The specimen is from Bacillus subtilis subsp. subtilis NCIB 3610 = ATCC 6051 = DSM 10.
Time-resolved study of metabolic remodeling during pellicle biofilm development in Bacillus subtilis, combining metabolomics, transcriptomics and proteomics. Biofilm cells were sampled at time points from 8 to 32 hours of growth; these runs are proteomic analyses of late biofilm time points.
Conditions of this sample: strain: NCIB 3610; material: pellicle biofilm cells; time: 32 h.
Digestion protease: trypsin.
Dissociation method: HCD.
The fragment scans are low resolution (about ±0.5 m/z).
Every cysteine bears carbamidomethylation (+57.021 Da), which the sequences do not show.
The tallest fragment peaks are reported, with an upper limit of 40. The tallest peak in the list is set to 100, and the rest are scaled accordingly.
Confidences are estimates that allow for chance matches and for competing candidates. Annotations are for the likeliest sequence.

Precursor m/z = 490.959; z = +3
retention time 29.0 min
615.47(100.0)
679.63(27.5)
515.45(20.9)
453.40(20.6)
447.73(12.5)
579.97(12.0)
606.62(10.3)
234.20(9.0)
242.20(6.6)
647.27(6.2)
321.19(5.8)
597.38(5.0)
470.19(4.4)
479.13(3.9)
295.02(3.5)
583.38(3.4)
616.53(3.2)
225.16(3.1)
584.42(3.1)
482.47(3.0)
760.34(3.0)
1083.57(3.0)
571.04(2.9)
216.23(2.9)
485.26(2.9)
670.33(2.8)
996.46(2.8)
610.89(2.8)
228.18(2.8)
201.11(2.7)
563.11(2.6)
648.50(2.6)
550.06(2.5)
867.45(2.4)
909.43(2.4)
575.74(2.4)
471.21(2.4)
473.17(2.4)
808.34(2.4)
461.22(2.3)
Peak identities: 615.47 y12²⁺; 679.63 y13²⁺; 515.45 y10²⁺; 453.40 y13³⁺; 447.73 y13-NH3³⁺ or y13-H2O³⁺; 579.97 y11²⁺; 606.62 y12-H2O²⁺ or y12-NH3²⁺; 234.20 y2; 242.20 b2; 647.27 y7; 321.19 y3; 479.13 y5; 225.16 b2-NH3; 760.34 y8; 670.33 y13-H2O²⁺; 575.74 b11²⁺
Shortlist:
1) LKAELRLPAGTSSK	0.99
Mods: none; Molecular formula: C64H115N19O20; Calculated monoisotopic mass: 1469.8566 Da; Share of listed intensity explained: 78%; Protein match: Uncharacterized protein YxbC (yxbC, P46327); Position in protein: 117-130; Taxon: Bacillus subtilis; Order taken from the database: L5-R6, P8-A9, G10-T11, S13-K14